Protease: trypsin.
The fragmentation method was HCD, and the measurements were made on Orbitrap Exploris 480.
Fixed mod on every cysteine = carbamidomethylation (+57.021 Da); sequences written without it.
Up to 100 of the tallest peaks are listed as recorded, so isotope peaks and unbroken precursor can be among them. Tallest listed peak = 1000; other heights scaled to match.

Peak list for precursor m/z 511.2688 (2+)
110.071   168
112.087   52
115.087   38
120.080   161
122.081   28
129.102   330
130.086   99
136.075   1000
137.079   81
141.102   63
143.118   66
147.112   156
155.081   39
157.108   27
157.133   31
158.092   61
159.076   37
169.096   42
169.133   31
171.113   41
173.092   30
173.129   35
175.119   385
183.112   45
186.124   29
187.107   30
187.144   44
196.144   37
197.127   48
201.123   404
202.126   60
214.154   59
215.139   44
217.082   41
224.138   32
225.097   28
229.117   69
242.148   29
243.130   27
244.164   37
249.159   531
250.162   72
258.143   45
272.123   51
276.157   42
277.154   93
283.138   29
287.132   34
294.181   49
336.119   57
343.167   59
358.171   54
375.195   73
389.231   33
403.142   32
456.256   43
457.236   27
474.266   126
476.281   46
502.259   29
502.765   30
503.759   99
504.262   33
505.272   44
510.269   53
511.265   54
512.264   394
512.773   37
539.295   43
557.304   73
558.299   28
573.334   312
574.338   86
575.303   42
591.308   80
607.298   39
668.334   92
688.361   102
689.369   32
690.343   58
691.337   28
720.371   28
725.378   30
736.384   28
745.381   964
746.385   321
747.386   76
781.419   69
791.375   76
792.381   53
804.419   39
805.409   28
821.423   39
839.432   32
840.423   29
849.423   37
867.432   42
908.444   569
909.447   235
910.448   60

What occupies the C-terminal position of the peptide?
R = arginine.

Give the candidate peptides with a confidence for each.
IYGDVVAER
Match probability: 99%

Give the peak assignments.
[(112.09, "imm(R-17)"), (136.08, "imm(Y)"), (137.08, "imm(Y) 13C"), (143.12, "internal VA-28"), (157.11, "y1-18"), (158.09, "y1-17"), (171.11, "internal VA"), (175.12, "y1"), (249.16, "a2"), (250.16, "a2 13C"), (272.12, "internal GDV"), (277.15, "b2"), (287.13, "y2-17"), (336.12, "internal YGD"), (358.17, "y3-17"), (375.20, "y3"), (456.26, "y4-18"), (457.24, "y4-17"), (474.27, "y4"), (502.26, "parent-18^2"), (502.77, "parent-18^2 13C"), (511.27, "parent^2"), (573.33, "y5"), (574.34, "y5 13C"), (688.36, "y6"), (689.37, "y6 13C"), (745.38, "y7"), (746.39, "y7 13C"), (747.39, "y7 13C2"), (908.44, "y8"), (909.45, "y8 13C"), (910.45, "y8 13C2")]
Likely co-fragmented peptide: RADITPANVDTVTR [z=3] - y4 476.28, b5 557.30, y5 591.31, y7 804.42, b8 839.43